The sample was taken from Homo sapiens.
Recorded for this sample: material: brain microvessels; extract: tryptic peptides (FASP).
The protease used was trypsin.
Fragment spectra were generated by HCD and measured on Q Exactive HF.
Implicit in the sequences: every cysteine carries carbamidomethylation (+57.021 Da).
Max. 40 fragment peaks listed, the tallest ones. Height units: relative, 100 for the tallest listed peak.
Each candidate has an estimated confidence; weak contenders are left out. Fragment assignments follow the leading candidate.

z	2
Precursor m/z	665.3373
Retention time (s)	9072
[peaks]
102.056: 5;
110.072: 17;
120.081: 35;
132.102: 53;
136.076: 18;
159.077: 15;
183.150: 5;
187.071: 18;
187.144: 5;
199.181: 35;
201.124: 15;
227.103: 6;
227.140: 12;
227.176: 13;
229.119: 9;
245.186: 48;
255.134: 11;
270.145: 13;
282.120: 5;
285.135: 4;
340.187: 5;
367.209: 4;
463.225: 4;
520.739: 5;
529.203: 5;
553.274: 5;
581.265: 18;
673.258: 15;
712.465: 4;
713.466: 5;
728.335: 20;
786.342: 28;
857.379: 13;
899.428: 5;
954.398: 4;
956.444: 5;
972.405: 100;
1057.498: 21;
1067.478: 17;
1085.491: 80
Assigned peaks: 132.102 = y(1) +L | 245.186 = y(2) +L | 187.071 = b(2) +GE | 581.265 = b(6) | 728.335 = b(7) +F | 857.379 = b(8) +E | 972.405 = b(9) +D | 1085.491 = b(10) +L | 227.176 = y(2)-H2O | 954.398 = b(9)-H2O | 1067.478 = b(10)-H2O | 159.077 = a(2) | 553.274 = a(6) | 1057.498 = a(10) | 201.124 = internal-LS | 229.119 = internal-DL | 282.120 = internal-SGH | 285.135 = internal-HF | 529.203 = internal-HFED | 102.056 = Imm-E | 110.072 = Imm-H | 120.081 = Imm-F
Hits:
  GELSGHFEDLLL (99%)
Chemical formula: C60H92N14O20; Calculated mass: 1328.6612 Da; Explained intensity: 74%; Bonds covered: 7 of 11; Protein: Annexin A3 (ANXA3, P12429); Position in protein: 230-241; Species: Homo sapiens; Cleavage: one end was not made by the enzyme